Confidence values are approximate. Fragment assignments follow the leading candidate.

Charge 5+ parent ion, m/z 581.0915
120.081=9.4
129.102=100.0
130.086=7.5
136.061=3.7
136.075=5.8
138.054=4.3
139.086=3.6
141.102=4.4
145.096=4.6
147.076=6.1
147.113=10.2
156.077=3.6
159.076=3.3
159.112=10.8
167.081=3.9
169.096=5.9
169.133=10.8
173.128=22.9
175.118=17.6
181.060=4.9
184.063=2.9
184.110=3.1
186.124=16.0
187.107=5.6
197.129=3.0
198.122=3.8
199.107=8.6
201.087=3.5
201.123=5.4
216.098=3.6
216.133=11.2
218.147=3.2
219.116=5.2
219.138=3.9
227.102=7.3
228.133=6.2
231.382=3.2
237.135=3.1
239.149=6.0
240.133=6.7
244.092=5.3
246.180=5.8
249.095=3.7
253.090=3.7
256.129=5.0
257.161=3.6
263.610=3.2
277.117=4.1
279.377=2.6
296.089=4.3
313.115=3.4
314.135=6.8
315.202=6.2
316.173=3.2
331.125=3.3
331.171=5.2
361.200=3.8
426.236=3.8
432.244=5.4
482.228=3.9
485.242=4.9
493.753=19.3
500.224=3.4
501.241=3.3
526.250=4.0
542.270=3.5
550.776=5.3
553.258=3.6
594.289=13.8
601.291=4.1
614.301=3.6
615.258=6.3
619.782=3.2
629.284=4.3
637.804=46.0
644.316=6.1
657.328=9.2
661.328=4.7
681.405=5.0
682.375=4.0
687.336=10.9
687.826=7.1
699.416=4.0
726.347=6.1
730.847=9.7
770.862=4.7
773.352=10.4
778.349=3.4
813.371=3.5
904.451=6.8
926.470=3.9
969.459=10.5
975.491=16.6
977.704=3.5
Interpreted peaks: {"175.12": "y1", "198.12": "b2-H2O", "199.11": "b2-NH3", "216.13": "b2", "313.12": "DQS-H2O internal", "314.14": "PES internal", "315.20": "b3", "331.13": "DQS internal", "331.17": "y5^2", "426.24": "b4-NH3", "485.24": "y8-NH3^2", "493.75": "y8^2", "542.27": "y9-NH3^2", "550.78": "y9^2", "594.29": "y10^2", "601.29": "b17^3", "615.26": "PESSVD internal", "629.28": "y11-NH3^2", "637.80": "y11^2", "644.32": "y5-NH3", "657.33": "b12^2", "661.33": "y5", "681.41": "b6-H2O", "682.38": "b6-NH3", "687.34": "y12^2", "699.42": "b6", "730.85": "y13^2", "773.35": "y6-NH3", "969.46": "y8-NH3"}
First choice: SKVQKQPESSVDQSVSSNPVESRNER, probability 0.90
Modifications: none; Chemical formula: C117H197N39O47; Intensity explained: 36%; Backbone bonds with an ion: 12 of 25; Measured neutral mass: 2900.421 Da; Residues whose order the peaks leave open: S1-K2, Q4-Q6, P7-D12, P19-E21, S22-E25

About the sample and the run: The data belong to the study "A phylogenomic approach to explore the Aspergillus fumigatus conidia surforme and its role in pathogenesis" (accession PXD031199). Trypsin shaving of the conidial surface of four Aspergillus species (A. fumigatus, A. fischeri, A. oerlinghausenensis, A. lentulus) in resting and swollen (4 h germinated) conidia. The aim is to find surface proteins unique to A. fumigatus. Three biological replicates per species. Recorded for this sample: material: conidial surface peptides (trypsin shaving); medium: potato dextrose agar. Digestion protease: trypsin. MS instrument: Q Exactive HF.